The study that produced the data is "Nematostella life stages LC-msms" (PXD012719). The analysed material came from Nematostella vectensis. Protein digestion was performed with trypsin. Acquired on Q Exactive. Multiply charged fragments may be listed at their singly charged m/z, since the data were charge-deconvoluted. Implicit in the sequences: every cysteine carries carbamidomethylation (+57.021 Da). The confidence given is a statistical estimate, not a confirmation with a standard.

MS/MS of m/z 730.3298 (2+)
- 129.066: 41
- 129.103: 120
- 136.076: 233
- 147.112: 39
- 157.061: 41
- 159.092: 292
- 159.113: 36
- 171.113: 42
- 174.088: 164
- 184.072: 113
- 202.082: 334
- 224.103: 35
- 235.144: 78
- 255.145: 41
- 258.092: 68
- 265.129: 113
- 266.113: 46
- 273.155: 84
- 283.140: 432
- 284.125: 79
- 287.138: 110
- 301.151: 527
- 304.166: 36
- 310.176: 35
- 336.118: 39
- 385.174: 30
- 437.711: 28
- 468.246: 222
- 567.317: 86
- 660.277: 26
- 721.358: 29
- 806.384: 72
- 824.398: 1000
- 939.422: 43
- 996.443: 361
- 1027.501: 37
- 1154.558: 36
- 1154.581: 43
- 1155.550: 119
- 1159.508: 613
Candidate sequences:
#1 NSVYGDPCVGTYK (very strong, 99%)
Formula: C63H94N16O22S
Mass error: +0.1 ppm
Bonds covered: 9 of 12
Protein: SUEL-type lectin domain-containing protein (NEMVEDRAFT_v1g174671, A7SV21)
Protein's organism: Nematostella vectensis
Measured neutral mass: 1458.645 Da
Peak labels:
ion	m/z
y_1	147.112
y_2	310.176
y_4	468.246
y_5	567.317
y_7	824.398
y_8	939.422
y_9	996.443
y_10	1159.508
b_2	202.082
b_3	301.151
y_1-H2O	129.103
y_7-H2O	806.384
b_2-H2O	184.072
b_3-H2O	283.140
b_3-NH3	284.125
a_2	174.088
a_3	273.155
internal-PC	258.092
internal-YGD	336.118
immonium Y	136.076